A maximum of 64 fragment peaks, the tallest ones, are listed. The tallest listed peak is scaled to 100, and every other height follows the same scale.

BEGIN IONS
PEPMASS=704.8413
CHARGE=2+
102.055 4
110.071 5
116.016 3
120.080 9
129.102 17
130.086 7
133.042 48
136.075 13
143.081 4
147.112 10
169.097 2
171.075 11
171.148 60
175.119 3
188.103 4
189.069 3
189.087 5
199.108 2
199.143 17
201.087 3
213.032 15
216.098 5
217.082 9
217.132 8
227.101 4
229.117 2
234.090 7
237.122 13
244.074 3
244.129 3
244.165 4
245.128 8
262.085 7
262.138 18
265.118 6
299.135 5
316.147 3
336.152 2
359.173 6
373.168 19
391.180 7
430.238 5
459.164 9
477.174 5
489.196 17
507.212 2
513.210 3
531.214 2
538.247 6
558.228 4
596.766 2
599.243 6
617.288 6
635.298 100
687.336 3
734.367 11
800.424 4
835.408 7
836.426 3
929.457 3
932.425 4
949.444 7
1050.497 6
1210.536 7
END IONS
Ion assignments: y1 (147.112), y2 (262.138), y3 (391.180), y4 (538.247), y5 (635.298), y6 (734.367), y7 (835.408), y8 (949.444), y9 (1050.497), y10 (1210.536), b2 (199.143), b3 (359.173), y1-H2O (129.102), y1-NH3 (130.086), y2-H2O (244.129), y3-H2O (373.168), y5-H2O (617.288), y8-NH3 (932.425), y10-H2O++ (596.766), a2 (171.148), internal-TN-CO (188.103), internal-TN (216.098), internal-PF-CO (217.132), internal-C[Carbamidomethyl]T-CO (234.090), internal-C[Carbamidomethyl]T-H2O (244.074), internal-PF (245.128), internal-C[Carbamidomethyl]T (262.085), internal-C[Carbamidomethyl]TNT (477.174), internal-PFED (489.196), imm(E) (102.055), imm(F) (120.080), imm(C(cam)) (133.042)
Leading candidate: VVC[Carbamidomethyl]TNTVPFEDK
How sure: 99%
Molecular formula: C61H97N15O21S | Precursor mass error: -1.7 ppm | Matched intensity: 73% | Bonds covered: 10 of 11 | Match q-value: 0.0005 | Protein match: ribose-phosphate diphosphokinase (DASC09_036400, A0AAV5QP30) | Location: 271-282 | Order not shown by the fragments: none

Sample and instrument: Taxonomy: Saccharomycopsis capsularis. Sample details: strain: CBS5638; material: cells; time: 3 days (vegetative growth); medium: YPD agar. Enzyme: trypsin. Measured on Q Exactive. Multiply charged fragments may be listed at their singly charged m/z, since the data were charge-deconvoluted.